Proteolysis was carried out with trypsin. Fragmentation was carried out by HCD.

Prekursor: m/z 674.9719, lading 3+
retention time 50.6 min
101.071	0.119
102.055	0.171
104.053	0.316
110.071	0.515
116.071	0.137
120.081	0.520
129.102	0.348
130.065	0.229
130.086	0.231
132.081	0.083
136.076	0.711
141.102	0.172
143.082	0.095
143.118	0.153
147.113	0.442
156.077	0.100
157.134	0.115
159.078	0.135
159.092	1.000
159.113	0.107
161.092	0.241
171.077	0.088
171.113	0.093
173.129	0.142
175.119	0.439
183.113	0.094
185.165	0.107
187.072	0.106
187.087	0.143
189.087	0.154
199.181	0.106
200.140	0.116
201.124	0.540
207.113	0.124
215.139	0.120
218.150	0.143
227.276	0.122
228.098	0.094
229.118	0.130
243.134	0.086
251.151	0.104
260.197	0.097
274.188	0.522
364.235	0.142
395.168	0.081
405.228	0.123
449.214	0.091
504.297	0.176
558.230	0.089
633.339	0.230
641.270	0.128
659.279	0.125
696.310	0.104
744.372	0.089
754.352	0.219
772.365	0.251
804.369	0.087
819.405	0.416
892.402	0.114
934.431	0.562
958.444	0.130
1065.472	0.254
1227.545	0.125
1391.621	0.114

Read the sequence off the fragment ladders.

For the precursor at m/z 674.9719 in charge state 3+, the neutral mass is 2021.894 Da.

y series, read from the C-terminus, starting from water plus a proton (19.018):
y1 175.119: +156.101 = R
y2 274.188: +99.069 = V
y3 405.228: +131.040 = M
y4 504.297: +99.069 = V
y5 633.339: +129.042 = E
y(n) 819.405: +186.066 = a gap, perhaps W, or A + D, or E + G
y(n) 934.431: +115.026 = D
y(n) 1065.472: +131.041 = M
From: last y ion; to: whole peptide (MH+); difference: 957.43 = a stretch of undetermined residues

Here is the b series, read from the N-terminus and starting from a proton (1.007):
b(n) 395.168: +394.161 = a stretch of undetermined residues
b(n) 558.230: +163.062 = Y
b(n) 659.279: +101.049 = T
b(n) 772.365: +113.086 = L/I
b(n) 958.444: +186.079 = W

What the steps support is [gap 394.161]YTLWMD[gap 186.066]EVMVR; they leave the rest open. Leu and Ile weigh the same, so both are written L.

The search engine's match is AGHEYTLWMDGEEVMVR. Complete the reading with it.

394.161 = AGHE (calculated 394.160)
186.066 = GE (calculated 186.064)
Its calculated mass is 2021.898 Da, and the precursor gives 2021.894.

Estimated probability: 99%
Annotation: a2+ = 101.07; immonium E = 102.06; immonium M = 104.05; immonium H = 110.07; immonium Y = 136.08; int(GE-CO) = 159.08; immonium W = 159.09; y1+ = 175.12; int(GE) = 187.07; int(EV-CO) = 201.12; int(TL) = 215.14; int(EV) = 229.12; y2+ = 274.19; b4+ = 395.17; y3+ = 405.23; y4+ = 504.30; b5+ = 558.23; y5+ = 633.34; b6-H2O+ = 641.27; b6+ = 659.28; y6-H2O+ = 744.37; b7-H2O+ = 754.35; b7+ = 772.37; y7+ = 819.41; y8+ = 934.43; b8+ = 958.44; y9+ = 1065.47